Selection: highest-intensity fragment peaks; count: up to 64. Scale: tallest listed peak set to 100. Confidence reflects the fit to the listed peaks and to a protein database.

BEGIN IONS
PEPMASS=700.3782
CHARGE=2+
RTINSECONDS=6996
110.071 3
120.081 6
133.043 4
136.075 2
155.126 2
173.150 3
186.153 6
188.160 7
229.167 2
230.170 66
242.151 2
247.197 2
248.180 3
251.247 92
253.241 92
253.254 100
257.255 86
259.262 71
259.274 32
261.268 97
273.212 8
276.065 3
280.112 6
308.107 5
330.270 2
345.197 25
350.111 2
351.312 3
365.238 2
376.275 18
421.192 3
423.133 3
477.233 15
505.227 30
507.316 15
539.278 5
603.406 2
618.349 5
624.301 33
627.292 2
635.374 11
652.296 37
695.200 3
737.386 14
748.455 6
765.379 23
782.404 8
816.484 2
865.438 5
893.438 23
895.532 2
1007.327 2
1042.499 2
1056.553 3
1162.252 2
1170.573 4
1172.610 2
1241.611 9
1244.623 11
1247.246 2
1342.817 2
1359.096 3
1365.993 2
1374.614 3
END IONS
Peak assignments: y1 (376.275), y2 (507.316), y3 (635.374), y4 (748.455), y5 (895.532), b1 (345.197), b2 (505.227), b3 (652.296), b4 (765.379), b5 (893.438), y3-NH3 (618.349), a2 (477.233), a3 (624.301), a4 (737.386), a5 (865.438), int C(cam)FL (421.192), immonium F (120.081), immonium C(cam) (133.043), whole tag (230.170)
Proposed peptide: (tmt)-DC(cam)FLQMK(tmt) - 99%
Cleavages seen: 6 of 6
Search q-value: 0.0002
Observed mass: 1398.742 Da

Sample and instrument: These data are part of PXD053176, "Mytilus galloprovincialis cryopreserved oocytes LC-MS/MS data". The biological source of the sample is Mytilus galloprovincialis. Sample details: material: oocytes; multiplexed conditions: seawater control, DMSO 1.5 M, ethylene glycol 1.5 M, each cryoprotectant with flash freezing or monitored slow freezing; fraction: 6. The digest was prepared with trypsin. Tandem mass spectra were obtained on LTQ Orbitrap Elite.